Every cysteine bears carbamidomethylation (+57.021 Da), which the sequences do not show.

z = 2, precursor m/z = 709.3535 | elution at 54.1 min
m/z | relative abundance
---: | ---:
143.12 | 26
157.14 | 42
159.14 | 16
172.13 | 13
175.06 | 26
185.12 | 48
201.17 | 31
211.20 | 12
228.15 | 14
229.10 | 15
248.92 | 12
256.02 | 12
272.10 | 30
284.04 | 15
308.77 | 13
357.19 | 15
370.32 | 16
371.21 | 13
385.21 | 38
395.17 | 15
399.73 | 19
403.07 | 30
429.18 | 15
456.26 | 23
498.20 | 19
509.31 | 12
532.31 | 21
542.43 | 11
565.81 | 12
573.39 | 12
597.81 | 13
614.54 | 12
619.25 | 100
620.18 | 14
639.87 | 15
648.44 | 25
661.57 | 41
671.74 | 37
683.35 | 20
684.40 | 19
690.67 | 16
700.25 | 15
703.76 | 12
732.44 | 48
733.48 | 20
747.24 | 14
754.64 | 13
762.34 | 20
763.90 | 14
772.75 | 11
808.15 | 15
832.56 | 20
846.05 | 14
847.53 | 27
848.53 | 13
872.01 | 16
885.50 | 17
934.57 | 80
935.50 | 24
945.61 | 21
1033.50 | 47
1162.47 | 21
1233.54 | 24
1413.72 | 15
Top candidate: LAAEVSDLSEPMR (99%)
Calculated mass: 1416.6919 Da | Bonds covered: 10 of 12 | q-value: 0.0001 | Observed mass: 1416.692 Da | Stretches of unproven order: L1-A2, P11-M12
Fragment ions: 157.14 -> a2, 175.06 -> y1, 185.12 -> b2, 228.15 -> a3, 256.02 -> b3, 357.19 -> a4, 385.21 -> b4, 403.07 -> y3, 456.26 -> a5, 532.31 -> y4, 619.25 -> y5, 620.18 -> y5 iso1, 700.25 -> precursor-H2O 2+, 732.44 -> y6, 733.48 -> y6 iso1, 847.53 -> y7, 848.53 -> y7 iso1, 934.57 -> y8, 935.50 -> y8 iso1, 1033.50 -> y9, 1162.47 -> y10, 1233.54 -> y11

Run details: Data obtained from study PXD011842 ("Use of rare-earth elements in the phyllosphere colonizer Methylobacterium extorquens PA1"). Sample species: Methylorubrum extorquens PA1. Sample details: strain: PA1; material: bacterial cells; setting: in planta (Arabidopsis thaliana phyllosphere). The digesting enzyme was trypsin. MS instrument: Orbitrap Fusion | fragmentation: HCD. Fragment tolerance: 0.5 m/z.